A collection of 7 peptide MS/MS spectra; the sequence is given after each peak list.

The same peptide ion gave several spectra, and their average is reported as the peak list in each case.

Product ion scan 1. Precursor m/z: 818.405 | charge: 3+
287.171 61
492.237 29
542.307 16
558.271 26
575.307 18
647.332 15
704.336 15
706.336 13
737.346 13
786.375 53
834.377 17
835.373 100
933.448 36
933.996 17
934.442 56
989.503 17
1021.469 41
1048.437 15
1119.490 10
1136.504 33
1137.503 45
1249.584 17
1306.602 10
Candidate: VSEVELEFLTGIDSVEDDVVMK
Posterior probability: 0.90
What each peak is: 706.336 y6, 835.373 y7, 934.442 y8, 1021.469 y9, 1136.504 y10, 1249.584 y11, 1306.602 y12, 704.336 y13++, 786.375 b7, 933.448 b8, 1119.490 y10-NH3, 1137.503 y10 iso1

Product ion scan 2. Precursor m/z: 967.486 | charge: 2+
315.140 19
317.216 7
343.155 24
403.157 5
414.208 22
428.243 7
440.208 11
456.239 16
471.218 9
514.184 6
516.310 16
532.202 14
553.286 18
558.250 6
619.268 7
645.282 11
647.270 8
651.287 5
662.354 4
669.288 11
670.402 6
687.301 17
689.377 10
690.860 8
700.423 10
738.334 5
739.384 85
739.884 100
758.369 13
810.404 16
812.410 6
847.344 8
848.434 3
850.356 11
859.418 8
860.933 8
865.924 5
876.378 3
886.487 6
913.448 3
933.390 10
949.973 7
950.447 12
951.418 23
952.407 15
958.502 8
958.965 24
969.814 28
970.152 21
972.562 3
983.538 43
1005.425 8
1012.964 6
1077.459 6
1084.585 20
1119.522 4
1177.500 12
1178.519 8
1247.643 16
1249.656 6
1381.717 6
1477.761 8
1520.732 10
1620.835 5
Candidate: WQVGSEYTPADAIAQGLK
Posterior probability: 0.99
What each peak is: 317.216 y3, 516.310 y5, 700.423 y7, 886.487 y9, 983.538 y10, 1084.585 y11, 1247.643 y12, 1520.732 y15, 810.404 y16++, 315.140 b2, 414.208 b3, 471.218 b4, 558.250 b5, 687.301 b6, 850.356 b7, 951.418 b8, 428.243 y4-NH3, 865.924 y17-NH3++, 669.288 b6-H2O, 933.390 b8-H2O, 958.965 prec-NH3++, 952.407 b8 iso1

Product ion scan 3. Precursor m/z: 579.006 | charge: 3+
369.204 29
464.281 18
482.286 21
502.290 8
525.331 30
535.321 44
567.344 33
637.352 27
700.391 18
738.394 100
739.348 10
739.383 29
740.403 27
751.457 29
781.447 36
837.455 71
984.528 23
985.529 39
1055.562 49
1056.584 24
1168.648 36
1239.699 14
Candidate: VVPSIAIAFVTYEVVK
Posterior probability: 0.90
What each peak is: 637.352 y5, 738.394 y6, 837.455 y7, 984.528 y8, 1055.562 y9, 1168.648 y10, 1239.699 y11, 567.344 b6, 751.457 b8, 369.204 int(PSIA), 482.286 int(PSIAI)

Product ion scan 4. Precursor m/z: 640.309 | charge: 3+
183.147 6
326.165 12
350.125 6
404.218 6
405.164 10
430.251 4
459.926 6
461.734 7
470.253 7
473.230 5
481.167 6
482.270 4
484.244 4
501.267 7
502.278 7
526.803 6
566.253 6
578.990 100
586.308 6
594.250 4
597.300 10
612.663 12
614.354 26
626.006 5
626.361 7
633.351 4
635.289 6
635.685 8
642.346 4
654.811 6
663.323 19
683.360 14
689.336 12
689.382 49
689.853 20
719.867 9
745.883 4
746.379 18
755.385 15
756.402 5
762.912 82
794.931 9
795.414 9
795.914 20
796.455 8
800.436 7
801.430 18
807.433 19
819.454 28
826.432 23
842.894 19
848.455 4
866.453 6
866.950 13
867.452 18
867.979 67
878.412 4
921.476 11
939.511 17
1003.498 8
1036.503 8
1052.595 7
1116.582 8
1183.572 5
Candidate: YADMLAAFDNPLDHLGR
Posterior probability: 0.99
What each peak is: 482.270 y4, 597.300 y5, 807.433 y7, 404.218 y7++, 921.476 y8, 1036.503 y9, 1183.572 y10, 663.323 y12++, 719.867 y13++, 842.894 y15++, 878.412 y16++, 350.125 b3, 481.167 b4, 594.250 b5, 654.811 y12-NH3++, 566.253 a5

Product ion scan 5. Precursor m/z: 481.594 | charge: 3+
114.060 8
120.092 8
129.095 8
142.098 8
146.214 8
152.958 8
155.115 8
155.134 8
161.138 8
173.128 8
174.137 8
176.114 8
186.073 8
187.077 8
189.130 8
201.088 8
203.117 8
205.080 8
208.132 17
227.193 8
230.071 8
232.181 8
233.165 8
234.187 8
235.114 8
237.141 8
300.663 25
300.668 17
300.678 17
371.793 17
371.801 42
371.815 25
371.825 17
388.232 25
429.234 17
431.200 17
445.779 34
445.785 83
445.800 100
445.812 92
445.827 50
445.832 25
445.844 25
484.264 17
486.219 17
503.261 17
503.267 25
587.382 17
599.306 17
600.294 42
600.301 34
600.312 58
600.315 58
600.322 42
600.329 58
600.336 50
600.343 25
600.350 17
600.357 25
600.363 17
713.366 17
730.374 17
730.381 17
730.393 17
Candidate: VMADISLLPDNVR
Posterior probability: 0.90
What each peak is: 388.232 y3, 503.261 y4, 600.312 y5, 300.663 y5++, 730.381 b7, 203.117 a2

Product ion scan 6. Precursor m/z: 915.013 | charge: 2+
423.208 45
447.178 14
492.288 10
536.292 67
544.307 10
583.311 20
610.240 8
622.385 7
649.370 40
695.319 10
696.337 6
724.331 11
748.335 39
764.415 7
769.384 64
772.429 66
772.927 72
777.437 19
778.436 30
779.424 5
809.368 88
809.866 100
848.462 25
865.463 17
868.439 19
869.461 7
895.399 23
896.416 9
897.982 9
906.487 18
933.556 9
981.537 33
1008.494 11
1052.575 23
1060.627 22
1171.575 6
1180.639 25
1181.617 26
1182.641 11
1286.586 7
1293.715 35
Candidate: VWHLIQALVGEGLTHR
Posterior probability: 0.99
What each peak is: 583.311 y5, 769.384 y7, 868.439 y8, 981.537 y9, 1052.575 y10, 1180.639 y11, 1293.715 y12, 772.429 y14++, 865.463 y15++, 423.208 b3, 536.292 b4, 649.370 b5, 777.437 b6, 848.462 b7, 1060.627 b9, 695.319 y6-NH3, 906.487 prec-NH3++, 492.288 int(HLIQ), 772.927 y14++ iso1

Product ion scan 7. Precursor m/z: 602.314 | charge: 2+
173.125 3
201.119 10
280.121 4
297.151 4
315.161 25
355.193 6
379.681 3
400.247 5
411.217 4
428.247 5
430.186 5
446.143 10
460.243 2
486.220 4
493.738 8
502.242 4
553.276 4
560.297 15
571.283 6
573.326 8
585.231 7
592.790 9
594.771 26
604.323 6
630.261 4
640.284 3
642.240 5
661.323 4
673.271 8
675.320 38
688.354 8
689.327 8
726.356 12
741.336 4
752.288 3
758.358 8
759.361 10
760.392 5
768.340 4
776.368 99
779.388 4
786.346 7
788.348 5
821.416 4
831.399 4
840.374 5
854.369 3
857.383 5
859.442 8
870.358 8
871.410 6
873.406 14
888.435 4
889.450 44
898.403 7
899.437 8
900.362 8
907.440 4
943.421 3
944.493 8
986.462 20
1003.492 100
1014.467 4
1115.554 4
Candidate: TVNLTDNDLAK
Posterior probability: 0.99
What each peak is: 560.297 y5, 675.320 y6, 776.368 y7, 889.450 y8, 1003.492 y9, 502.242 y9++, 201.119 b2, 315.161 b3, 428.247 b4, 758.358 b7, 986.462 b9, 379.681 y7-H2O++, 493.738 y9-NH3++, 297.151 b3-H2O, 411.217 b4-NH3, 741.336 b7-NH3, 173.125 a2, 400.247 a4, 446.143 int(TDND)

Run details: organism=Zea mays. Peptides were fragmented with CID.